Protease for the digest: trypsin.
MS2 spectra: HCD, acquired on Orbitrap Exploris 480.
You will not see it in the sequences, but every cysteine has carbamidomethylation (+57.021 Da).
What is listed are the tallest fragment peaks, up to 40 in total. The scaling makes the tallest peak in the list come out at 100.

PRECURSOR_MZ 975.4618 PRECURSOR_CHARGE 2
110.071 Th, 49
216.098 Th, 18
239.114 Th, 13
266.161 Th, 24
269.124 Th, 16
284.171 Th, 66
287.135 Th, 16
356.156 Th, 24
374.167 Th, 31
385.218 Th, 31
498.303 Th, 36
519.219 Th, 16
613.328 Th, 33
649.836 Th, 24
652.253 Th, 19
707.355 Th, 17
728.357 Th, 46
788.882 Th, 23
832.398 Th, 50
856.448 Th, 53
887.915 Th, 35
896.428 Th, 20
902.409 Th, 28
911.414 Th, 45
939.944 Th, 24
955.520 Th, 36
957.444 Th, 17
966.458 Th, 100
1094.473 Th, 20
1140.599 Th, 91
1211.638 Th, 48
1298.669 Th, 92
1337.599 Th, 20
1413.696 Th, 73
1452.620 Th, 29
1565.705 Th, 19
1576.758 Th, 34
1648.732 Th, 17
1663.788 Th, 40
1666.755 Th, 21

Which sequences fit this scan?
ASQSYDSAGQVKDDLTHK (confidence 99%)

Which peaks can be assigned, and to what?
110.071 (Imm-H); 216.098 (int. SQ); 239.114 (int. TH); 266.161 (y2-H2O+); 269.124 (b3-H2O+); 284.171 (y2+); 287.135 (b3+); 356.156 (b4-H2O+); 374.167 (b4+); 385.218 (y3+); 498.303 (y4+); 519.219 (b5-H2O+); 613.328 (y5+); 649.836 (y12++); 652.253 (b6+); 707.355 (y13++); 728.357 (y6+); 788.882 (y14++); 832.398 (y15++); 856.448 (y7+); 887.915 (y16-NH3++); 896.428 (y16++); 902.409 (b17++); 939.944 (y17++); 955.520 (y8+); 966.458 (precursor-H2O++); 1094.473 (b11+); 1140.599 (y10+); 1211.638 (y11+); 1298.669 (y12+); 1337.599 (b13+); 1413.696 (y13+); 1452.620 (b14+); 1565.705 (b15+); 1576.758 (y14+); 1648.732 (b16-H2O+); 1663.788 (y15+); 1666.755 (b16+)

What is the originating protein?
(rape) hypothetical protein (BnaAnng35040D, A0A078JTB5, Brassica napus), residues 117 to 134 (other genes whose proteins hold it: 1).

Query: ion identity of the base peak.
Identity of m/z 966.458: precursor-H2O++ - the whole peptide after loss of water.

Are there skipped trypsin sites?
Yes: after K12 (1 in all).